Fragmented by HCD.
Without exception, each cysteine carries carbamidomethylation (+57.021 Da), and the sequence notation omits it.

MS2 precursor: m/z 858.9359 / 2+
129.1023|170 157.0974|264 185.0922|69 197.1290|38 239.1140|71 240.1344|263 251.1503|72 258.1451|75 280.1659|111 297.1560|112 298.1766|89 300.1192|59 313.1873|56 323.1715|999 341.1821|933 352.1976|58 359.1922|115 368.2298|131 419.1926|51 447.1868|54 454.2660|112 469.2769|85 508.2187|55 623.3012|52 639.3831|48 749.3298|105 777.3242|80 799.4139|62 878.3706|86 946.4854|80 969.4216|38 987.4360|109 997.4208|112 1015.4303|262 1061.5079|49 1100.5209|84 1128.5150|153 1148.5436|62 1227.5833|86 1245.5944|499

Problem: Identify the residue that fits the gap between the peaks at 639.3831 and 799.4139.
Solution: The spacing comes out at 160.0308. That corresponds to cysteine (C) with carbamidomethylation, residue mass 160.0306.

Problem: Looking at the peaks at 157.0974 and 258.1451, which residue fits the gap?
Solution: Peak-to-peak difference 101.0477; matches threonine (T), residue mass 101.0477.

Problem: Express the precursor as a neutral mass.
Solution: The neutral mass is 1715.857 Da, from (m/z − 1.00728) × 2.

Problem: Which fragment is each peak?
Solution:
129.10 a1
157.10 b1
185.09 internal-PS
239.11 internal-TH
240.13 b2-18
251.15 internal-HL
258.15 b2
280.17 internal-LPS-18
298.18 internal-LPS
300.12 internal-PSD
341.18 b3-18
352.20 internal-LTH
359.19 b3
368.23 y3
447.19 internal-PSDF
454.27 b4-18
469.28 y4
623.30 y11(2+)
639.38 y6
799.41 y7
946.49 y8
1061.51 y9
1148.54 y10
1227.58 y11-18
1245.59 y11

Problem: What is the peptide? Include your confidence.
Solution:
* [+43.0058]-LTTLPSDFCGLTHLV 0.99

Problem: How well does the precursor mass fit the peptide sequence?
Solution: The calculated value is m/z 858.9349, and the resulting error is +1.2 ppm.

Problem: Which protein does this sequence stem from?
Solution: Leucine-rich repeat-containing protein 59 (LRRC59, Q96AG4), residues 51 to 65.

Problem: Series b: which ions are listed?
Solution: b1, b2 and b3.